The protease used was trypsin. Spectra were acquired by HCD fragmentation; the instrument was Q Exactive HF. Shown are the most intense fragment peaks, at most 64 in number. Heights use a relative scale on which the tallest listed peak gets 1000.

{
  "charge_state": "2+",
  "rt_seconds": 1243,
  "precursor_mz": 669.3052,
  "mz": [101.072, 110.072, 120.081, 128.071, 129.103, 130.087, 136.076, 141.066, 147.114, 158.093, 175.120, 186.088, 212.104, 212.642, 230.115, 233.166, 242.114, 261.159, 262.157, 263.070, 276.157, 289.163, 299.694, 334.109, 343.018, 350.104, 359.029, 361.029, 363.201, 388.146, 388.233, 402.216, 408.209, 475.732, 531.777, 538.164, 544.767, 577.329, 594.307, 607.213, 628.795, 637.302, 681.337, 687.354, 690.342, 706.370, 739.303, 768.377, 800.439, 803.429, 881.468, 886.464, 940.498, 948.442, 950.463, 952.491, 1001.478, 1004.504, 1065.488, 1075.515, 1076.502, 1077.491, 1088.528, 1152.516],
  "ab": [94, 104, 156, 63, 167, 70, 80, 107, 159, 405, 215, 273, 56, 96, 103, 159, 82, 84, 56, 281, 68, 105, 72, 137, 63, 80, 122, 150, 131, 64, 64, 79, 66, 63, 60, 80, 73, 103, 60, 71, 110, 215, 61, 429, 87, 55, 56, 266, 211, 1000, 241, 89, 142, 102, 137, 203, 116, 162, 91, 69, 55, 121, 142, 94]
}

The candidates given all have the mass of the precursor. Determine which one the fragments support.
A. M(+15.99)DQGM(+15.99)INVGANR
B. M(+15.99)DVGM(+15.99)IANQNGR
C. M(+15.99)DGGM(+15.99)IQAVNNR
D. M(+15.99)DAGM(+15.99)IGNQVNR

The peptide is M(+15.99)DAGM(+15.99)IGNQVNR (D).

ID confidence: fairly confident, 95%
What each peak is: 687.35 -> y6 | 158.09 -> y1-17 | 263.07 -> b2 | 637.30 -> precursor-64^2+ | 175.12 -> y1 | 800.44 -> y7 | 1004.50 -> y9 | 940.50 -> y9-64 | 334.11 -> b3 | 289.16 -> y2 | 101.07 -> imm. Q | 538.16 -> b5 | 388.23 -> y3
Apparently also in the isolation window: NASDM(+15.99)PETITSR (2+, m/z 669.30): 186.09 -> b2 | 363.20 -> y3 | 388.15 -> b4 | 577.33 -> y5 | 803.43 -> y7 | 950.46 -> y8 | 1065.49 -> y9